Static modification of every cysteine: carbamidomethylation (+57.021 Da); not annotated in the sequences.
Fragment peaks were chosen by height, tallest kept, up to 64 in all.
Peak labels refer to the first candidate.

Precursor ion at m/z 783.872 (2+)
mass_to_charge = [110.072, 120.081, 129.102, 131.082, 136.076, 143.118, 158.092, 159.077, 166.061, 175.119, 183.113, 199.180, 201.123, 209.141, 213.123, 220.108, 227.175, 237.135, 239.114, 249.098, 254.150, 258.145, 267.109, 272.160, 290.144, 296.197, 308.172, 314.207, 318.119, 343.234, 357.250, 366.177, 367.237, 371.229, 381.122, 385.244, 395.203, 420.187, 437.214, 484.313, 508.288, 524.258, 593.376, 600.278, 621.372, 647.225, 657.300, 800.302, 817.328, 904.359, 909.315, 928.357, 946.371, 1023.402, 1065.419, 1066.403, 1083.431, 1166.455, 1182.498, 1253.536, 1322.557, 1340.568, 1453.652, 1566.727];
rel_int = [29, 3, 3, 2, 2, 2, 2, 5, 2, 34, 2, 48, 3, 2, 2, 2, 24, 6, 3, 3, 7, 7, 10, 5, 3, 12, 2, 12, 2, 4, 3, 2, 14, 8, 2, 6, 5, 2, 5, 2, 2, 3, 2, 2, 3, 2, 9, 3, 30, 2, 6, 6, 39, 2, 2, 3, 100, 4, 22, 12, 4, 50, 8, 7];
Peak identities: 175.119 -> y1 +R | 290.144 -> y2 +D | 437.214 -> y3 +F | 600.278 -> y4 +Y | 657.300 -> y5 +G | 817.328 -> y6 +C | 946.371 -> y7 +E | 1083.431 -> y8 +H | 1182.498 -> y9 +V | 1253.536 -> y10 +A | 1340.568 -> y11 +S | 1453.652 -> y12 +I | 227.175 -> b2 +II | 314.207 -> b3 +S | 385.244 -> b4 +A | 484.313 -> b5 +V | 621.372 -> b6 +H | 158.092 -> y1-NH3 | 420.187 -> y3-NH3 | 800.302 -> y6-NH3 | 928.357 -> y7-H2O | 1065.419 -> y8-H2O | 1066.403 -> y8-NH3 | 1322.557 -> y11-H2O | 296.197 -> b3-H2O | 367.237 -> b4-H2O | 199.180 -> a2 | 357.250 -> a4 | 593.376 -> a6 | 1566.727 -> precursor | 131.082 -> int. SA-CO | 159.077 -> int. SA | 183.113 -> int. IS-H2O | 201.123 -> int. IS | 209.141 -> int. VH-CO | 237.135 -> int. VH | 239.114 -> int. HE-CO | 249.098 -> int. HE-H2O | 254.150 -> int. ISA-H2O | 258.145 -> int. SAV | 267.109 -> int. HE | 272.160 -> int. ISA | 308.172 -> int. AVH | 366.177 -> int. VHE | 371.229 -> int. ISAV | 381.122 -> int. CGY | 395.203 -> int. SAVH | 110.072 -> imm(H) | 120.081 -> imm(F) | 136.076 -> imm(Y)
Candidate peptides:
  IISAVHECGYFDR (prob. 99%)
Formula: C69H103N19O21S
Intensity explained: 94%
Bond coverage: 12 of 12
Precursor neutral mass: 1565.729 Da
Order not fixed by the main ion series: none

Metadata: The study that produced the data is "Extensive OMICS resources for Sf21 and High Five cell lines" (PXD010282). Species in the dataset: Spodoptera frugiperda and Trichoplusia ni. The sample: strain: Sf21; material: cells; extract: tryptic peptides, high pH reversed-phase prefractionated; method: MaxQuant Andromeda peak list, HCD FTMS. Protease for the digest: trypsin. Where isotope peaks gave a fragment's charge, it was converted to its singly charged m/z.